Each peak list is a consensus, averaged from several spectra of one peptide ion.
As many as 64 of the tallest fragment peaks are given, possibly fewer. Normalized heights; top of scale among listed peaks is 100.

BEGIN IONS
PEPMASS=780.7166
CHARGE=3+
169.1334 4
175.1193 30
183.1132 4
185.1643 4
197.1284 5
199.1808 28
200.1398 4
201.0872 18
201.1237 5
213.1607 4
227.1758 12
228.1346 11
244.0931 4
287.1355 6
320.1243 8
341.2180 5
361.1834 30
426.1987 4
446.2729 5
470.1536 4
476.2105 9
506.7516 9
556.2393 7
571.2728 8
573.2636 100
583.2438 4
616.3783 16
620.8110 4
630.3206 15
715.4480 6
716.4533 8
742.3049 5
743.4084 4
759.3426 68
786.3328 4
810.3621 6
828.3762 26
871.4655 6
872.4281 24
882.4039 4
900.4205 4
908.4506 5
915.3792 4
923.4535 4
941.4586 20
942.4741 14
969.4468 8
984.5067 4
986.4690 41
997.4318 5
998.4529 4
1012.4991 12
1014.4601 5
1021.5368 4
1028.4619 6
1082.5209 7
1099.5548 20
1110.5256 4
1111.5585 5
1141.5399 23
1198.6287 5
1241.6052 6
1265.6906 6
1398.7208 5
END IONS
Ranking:
#1 LIDQGDDAIAEVLN(deam)LWPDADR, confident, 98%
PTMs: deamidation on N14 | Formula: C102H158N26O37 | Monoisotopic mass: 2339.1281 Da | Protein's organism: Escherichia coli | Order not shown by the fragments: D3-A8, V12-N14, A19-D20
Peak annotations:
- 175.1193: y1
- 361.1834: y3
- 476.2105: y4
- 573.2636: y5
- 287.1355: y5++
- 759.3426: y6
- 872.4281: y7
- 227.1758: b2
- 828.3762: b8
- 941.4586: b9
- 1012.4991: b10
- 1141.5399: b11
- 556.2393: y5-NH3
- 969.4468: y8-H2O
- 1082.5209: y9-H2O
- 810.3621: b8-H2O
- 923.4535: b9-H2O
- 199.1808: a2
- 984.5067: a10
- 185.1643: internal VL-CO
- 201.0872: internal AE
- 213.1607: internal VL
- 244.0931: internal DQ
- 942.4741: b9 iso1

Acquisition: Origin (species): Escherichia coli. Ions fragmented via HCD.